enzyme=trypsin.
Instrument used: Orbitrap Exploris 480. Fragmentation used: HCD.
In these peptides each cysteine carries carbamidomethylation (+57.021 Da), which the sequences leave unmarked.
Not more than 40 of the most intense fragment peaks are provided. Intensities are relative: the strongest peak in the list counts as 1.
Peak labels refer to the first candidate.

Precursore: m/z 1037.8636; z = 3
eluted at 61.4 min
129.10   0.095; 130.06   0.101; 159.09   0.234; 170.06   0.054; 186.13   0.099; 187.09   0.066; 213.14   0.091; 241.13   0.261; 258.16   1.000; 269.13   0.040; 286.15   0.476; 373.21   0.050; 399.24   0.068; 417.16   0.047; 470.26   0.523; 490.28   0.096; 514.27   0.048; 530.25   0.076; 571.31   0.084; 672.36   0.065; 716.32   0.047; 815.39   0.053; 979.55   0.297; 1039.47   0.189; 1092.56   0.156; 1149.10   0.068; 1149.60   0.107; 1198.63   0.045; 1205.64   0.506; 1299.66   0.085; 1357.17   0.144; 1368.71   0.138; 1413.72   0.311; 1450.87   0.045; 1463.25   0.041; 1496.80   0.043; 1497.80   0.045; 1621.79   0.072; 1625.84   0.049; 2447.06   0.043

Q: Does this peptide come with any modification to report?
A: None to report.

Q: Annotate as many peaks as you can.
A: 129.10: y1-H2O, 159.09: Imm-W, 258.16: a2, 286.15: b2, 373.21: y3, 399.24: b3, 417.16: DSDV internal, 470.26: y4, 490.28: y9^2, 514.27: b4, 571.31: y5, 672.36: y6, 716.32: b6, 815.39: b7, 979.55: y9, 1092.56: y19^2, 1149.10: y20^2, 1149.60: y20^2 isotope, 1198.63: y21^2, 1205.64: y11, 1299.66: y23^2, 1357.17: y24^2, 1368.71: y12, 1413.72: y25^2, 1463.25: y26^2, 1496.80: y13, 1497.80: y13 isotope, 1625.84: y14

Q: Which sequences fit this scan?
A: WVLDSDVITQSLEEKYPEPPLTTPPEK (0.99)

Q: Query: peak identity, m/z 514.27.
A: m/z 514.27 = b4; the first 4 residues (WVLD), charge 1+.

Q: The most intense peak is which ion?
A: The m/z 258.16 peak is a2, meaning the first 2 residues (WV), charge 1+, minus CO.

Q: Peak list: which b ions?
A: b2, b3, b4, b6 and b7.

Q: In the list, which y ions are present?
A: y3, y4, y5, y6, y9, y11, y12, y13, y14, y19, y20, y21, y23, y24, y25 and y26.